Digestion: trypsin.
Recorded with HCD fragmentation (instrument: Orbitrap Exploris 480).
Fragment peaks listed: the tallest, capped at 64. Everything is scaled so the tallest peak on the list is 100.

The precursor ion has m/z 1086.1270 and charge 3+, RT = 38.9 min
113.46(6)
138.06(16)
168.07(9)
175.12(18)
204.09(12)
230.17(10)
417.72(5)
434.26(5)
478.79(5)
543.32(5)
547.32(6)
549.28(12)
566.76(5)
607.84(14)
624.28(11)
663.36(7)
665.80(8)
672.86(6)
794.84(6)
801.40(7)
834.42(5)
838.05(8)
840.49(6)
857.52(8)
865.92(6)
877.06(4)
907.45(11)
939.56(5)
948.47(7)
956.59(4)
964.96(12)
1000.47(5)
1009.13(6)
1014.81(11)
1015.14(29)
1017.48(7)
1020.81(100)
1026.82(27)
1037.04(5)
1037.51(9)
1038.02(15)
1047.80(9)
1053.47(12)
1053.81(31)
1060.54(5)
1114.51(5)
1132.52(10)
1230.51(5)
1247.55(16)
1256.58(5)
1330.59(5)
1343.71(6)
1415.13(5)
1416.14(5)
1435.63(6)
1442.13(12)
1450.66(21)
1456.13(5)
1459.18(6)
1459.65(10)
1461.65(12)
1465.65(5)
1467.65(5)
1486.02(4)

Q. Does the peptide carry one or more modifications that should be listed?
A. Yes. What should be reported: a TMTpro tag on the N-terminus, phosphorylation on S6, phosphorylation on T9 and a TMTpro tag on K19.

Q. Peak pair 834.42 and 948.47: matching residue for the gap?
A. gap=114.05; residue=asparagine (N); residue mass=114.04

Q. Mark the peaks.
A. 175.12 is y1, 417.72 is b4^2, 434.26 is b1, 478.79 is y5^2, 543.32 is y6^2, 549.28 is b2, 566.76 is b7-H3PO4^2, 607.84 is y7^2, 624.28 is b8-H3PO4^2, 663.36 is y8-H2O^2, 801.40 is y10^2, 834.42 is b4, 840.49 is y4-NH3, 857.52 is y4, 865.92 is y11^2, 907.45 is y12-H3PO4^2, 939.56 is y5-NH3, 948.47 is b5, 956.59 is y5, 964.96 is y13-H3PO4^2, 1017.48 is b6-H3PO4, 1053.47 is prec-H3PO4^3, 1053.81 is prec-H3PO4^3 isotope, 1132.52 is b7-H3PO4, 1247.55 is b8-H3PO4, 1343.71 is y8

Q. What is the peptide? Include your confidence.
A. [TMTpro]-EDRENS[Phospho]DDT[Phospho]EEEEEEVSYK[TMTpro]R (firm, 99%)